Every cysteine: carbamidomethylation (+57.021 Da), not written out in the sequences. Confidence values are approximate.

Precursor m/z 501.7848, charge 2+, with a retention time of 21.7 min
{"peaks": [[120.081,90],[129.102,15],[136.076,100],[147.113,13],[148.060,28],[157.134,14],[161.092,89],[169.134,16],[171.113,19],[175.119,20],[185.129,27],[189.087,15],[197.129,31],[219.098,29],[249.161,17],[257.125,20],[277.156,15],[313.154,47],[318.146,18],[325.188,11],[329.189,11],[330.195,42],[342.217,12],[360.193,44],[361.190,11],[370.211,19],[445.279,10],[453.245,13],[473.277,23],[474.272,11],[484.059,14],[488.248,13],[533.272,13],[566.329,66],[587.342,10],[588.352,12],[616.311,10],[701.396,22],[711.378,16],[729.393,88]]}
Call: IGAGAPVYLAA
Reliability: secure, 99%
Mods: none; Calculated mass: 1001.5546 Da; Precursor error: +0.5 ppm; Order not shown by the fragments: I1-G2, A3-A5, P6-V7
Fragment matches:
* 136.076 = imm. Y
* 161.092 = y2
* 729.393 = b8
* 566.329 = b7
* 360.193 = internal PVY
* 473.277 = internal PVYL
* 701.396 = a8
* 257.125 = internal GAGA
* 171.113 = b2
* 370.211 = b5
* 711.378 = b8-H2O
* 325.188 = internal GAPV

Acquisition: Source organism: Homo sapiens. Protease used: trypsin. The measurements were made on Orbitrap Fusion Lumos.